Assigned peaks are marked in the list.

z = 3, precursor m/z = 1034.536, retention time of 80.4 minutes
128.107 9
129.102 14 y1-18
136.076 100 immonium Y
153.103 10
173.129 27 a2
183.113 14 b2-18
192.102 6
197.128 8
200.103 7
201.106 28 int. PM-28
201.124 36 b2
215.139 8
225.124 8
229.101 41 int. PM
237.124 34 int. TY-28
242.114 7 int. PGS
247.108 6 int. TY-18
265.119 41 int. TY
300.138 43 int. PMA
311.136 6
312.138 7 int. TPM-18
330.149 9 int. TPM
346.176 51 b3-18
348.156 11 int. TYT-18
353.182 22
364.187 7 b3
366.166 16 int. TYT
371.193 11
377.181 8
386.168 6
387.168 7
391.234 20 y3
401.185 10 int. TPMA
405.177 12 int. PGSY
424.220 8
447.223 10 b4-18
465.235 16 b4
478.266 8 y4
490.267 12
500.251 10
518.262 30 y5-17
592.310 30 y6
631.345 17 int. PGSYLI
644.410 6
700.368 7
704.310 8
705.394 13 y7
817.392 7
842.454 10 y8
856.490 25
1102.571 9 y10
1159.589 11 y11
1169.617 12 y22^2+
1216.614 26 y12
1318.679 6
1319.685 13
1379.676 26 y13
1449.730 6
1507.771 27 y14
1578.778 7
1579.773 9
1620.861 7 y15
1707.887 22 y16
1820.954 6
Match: VTYTPMAPGSYLISIKYGGPYHIGGSPFK
Certainty: 0.99
Modifications: none
Calculated monoisotopic mass: 3100.5732 Da
Matched intensity: 77%
Bonds covered: 16 of 28
Precursor neutral mass: 3100.586 Da

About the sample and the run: The sample is from Homo sapiens. Conditions of this sample: clinical group: histologically normal; time: adult; material: rectum; extract: basic reversed-phase peptide fractionation; method: basic reversed-phase fractionation, LTQ Orbitrap Elite; fraction: 13. The protein sample was treated with trypsin for digestion. The fragments were produced by HCD.